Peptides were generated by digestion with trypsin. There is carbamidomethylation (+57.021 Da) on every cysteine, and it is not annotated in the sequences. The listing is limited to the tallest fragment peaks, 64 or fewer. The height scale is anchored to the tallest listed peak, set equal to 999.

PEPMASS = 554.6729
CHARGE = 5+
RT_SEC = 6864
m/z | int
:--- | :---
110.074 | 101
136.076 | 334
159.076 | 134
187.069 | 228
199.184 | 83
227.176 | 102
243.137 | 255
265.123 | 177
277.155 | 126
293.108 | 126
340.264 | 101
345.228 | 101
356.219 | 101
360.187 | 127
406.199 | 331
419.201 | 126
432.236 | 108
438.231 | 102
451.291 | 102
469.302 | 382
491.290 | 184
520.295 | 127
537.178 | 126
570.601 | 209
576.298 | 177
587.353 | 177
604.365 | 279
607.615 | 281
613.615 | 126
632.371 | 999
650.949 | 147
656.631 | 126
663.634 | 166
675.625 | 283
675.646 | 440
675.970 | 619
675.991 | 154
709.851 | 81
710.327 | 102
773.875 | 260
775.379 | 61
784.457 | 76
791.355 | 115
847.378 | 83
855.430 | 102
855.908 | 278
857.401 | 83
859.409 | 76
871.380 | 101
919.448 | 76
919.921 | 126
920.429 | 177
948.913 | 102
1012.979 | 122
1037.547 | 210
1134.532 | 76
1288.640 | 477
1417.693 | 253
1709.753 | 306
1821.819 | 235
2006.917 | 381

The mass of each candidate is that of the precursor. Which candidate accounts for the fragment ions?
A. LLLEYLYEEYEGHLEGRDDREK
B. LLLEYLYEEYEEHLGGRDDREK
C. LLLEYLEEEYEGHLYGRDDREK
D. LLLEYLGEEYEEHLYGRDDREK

Answer: D, LLLEYLGEEYEEHLYGRDDREK.

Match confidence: 99%
Assigned peaks:
m/z 576.298: y9 2+
m/z 1288.640: y10
m/z 1417.693: y11
m/z 773.875: y12 2+
m/z 570.601: y13 3+
m/z 919.921: y14 2+
m/z 613.615: y14 3+
m/z 656.631: y15 3+
m/z 675.646: y16 3+
m/z 227.176: b2
m/z 340.264: b3
m/z 469.302: b4
m/z 632.371: b5
m/z 1821.819: y14-NH3
m/z 2006.917: y16-H2O
m/z 451.291: b4-H2O
m/z 784.457: b7-H2O
m/z 199.184: a2
m/z 243.137: int(LE)
m/z 277.155: int(YL)
m/z 356.219: int(LLE)
m/z 406.199: int(LEY)
m/z 110.074: immonium H
m/z 136.076: immonium Y
m/z 920.429: y14 2+ isotope